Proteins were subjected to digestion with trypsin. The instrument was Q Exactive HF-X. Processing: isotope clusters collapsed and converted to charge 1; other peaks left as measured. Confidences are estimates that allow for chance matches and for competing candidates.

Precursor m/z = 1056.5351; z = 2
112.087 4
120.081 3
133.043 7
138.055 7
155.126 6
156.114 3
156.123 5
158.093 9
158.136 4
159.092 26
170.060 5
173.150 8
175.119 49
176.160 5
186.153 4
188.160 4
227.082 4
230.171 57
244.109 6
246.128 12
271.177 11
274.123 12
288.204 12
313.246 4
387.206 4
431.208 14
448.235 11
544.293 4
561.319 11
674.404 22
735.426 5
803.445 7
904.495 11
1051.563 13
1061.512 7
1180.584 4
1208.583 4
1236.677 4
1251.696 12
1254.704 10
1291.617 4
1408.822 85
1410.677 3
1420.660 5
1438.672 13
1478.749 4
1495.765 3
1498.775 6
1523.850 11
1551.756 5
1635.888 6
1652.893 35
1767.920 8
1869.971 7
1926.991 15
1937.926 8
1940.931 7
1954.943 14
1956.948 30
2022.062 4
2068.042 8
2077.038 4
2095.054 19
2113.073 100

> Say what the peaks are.
y1 +R 175.119, y2 +L 288.204, y3 +C(+57.02) 448.235, y4 +L 561.319, y5 +I 674.404, y6 +E 803.445, y7 +T 904.495, y8 +F 1051.563, y9 +K(+229.16) 1408.822, y10 +D 1523.850, y11 +E 1652.893, y12 +D 1767.920, b2 +WG 244.109, b7 1061.512, b8 +F 1208.583, b10 +TE 1438.672, b11 +I 1551.756, y1-NH3 158.093, y2-NH3 271.177, y3-NH3 431.208, y4-NH3 544.293, b9-H2O 1291.617, b10-H2O 1420.660, a8 1180.584, a10 1410.677, int. LC(+57.02)-CO 246.128, int. LC(+57.02) 274.123, int. ILC(+57.02) 387.206, int. K(+229.16)FTE 735.426, Imm-R-NH3 112.087, Imm-F 120.081, Imm-C(cam) 133.043, Imm-W 159.092, cleaved tag 230.171

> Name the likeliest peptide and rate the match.
WGTDEDK(+229.16)FTEILC(+57.02)LR
Est. probability: 99%